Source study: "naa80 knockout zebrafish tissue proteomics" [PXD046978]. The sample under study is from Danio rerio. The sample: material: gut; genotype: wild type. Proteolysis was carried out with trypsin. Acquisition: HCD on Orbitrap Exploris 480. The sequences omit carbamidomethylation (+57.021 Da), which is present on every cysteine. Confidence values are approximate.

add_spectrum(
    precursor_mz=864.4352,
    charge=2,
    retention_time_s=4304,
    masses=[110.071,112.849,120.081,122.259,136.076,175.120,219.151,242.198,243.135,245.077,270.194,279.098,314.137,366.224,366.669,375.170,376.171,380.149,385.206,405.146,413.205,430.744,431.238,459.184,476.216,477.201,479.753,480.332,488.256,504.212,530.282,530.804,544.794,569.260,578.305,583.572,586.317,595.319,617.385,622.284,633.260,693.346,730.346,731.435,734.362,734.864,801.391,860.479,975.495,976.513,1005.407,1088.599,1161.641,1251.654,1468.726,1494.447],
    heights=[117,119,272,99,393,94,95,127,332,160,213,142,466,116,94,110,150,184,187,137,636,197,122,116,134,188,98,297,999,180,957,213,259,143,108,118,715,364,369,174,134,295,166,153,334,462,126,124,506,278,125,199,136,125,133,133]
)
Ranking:
- RIPIHNEDITYDEL 99%
Molecular formula: C76H118N20O26; Calculated mass: 1726.8526 Da; Explained intensity: 52%; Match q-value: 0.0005; Taxon: Danio rerio; Measured neutral mass: 1726.856 Da
Fragment ions: 488.256 b8(2+), 586.317 b10-18(2+), 975.495 b8, 734.864 b12(2+) 13C, 136.076 imm(Y), 617.385 b5, 595.319 b10(2+), 734.362 b12(2+), 243.135 y2-18, 480.332 b4, 544.794 b9(2+), 270.194 b2, 1088.599 b9, 430.744 b7(2+), 380.149 int. TYD, 622.284 y5-18, 245.077 int. ED, 731.435 b6, 376.171 y3, 279.098 int. YD, 242.198 a2, 860.479 b7, 110.071 imm(H)